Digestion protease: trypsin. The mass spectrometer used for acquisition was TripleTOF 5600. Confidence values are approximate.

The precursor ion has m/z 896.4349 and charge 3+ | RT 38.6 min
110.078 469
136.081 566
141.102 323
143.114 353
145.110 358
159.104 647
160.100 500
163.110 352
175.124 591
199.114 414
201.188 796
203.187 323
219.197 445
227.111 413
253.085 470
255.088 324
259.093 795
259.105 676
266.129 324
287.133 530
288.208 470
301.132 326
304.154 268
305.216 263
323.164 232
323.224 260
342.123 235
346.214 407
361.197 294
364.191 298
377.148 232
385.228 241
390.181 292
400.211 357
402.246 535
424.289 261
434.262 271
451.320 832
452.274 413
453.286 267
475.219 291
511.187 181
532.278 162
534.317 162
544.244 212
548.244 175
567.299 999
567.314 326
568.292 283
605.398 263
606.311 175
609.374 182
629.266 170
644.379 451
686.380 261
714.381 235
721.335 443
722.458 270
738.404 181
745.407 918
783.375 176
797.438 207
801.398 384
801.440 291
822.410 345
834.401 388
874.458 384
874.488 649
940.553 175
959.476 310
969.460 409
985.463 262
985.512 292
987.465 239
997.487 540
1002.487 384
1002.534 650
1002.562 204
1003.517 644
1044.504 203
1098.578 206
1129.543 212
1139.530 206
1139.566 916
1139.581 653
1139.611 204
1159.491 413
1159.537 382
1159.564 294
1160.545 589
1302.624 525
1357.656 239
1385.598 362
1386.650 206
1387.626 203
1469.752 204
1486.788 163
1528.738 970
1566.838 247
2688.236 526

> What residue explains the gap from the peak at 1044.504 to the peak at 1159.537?
The spacing comes out at 115.033. That corresponds to aspartate (D), residue mass 115.027.

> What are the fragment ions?
y2 at 288.208 | y3 at 402.246 | a1 at 424.289 | b1 at 452.274 | b2 at 567.314 | y5 at 644.379 | a3 at 686.380 | b3 at 714.381 | y6 at 745.407 | b4 at 801.398 | y7 at 874.458 | b5-H2O at 969.460 | y8-NH3 at 985.512 | y16^2 at 987.465 | y8 at 1002.534 | b6 at 1044.504 | y9 at 1139.581 | b7 at 1159.537 | y10 at 1302.624 | y12 at 1528.738

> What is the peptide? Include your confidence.
(+304.21)-FDFSWGDPEYHQETLENLR
Est. probability: 99%
Could also be: none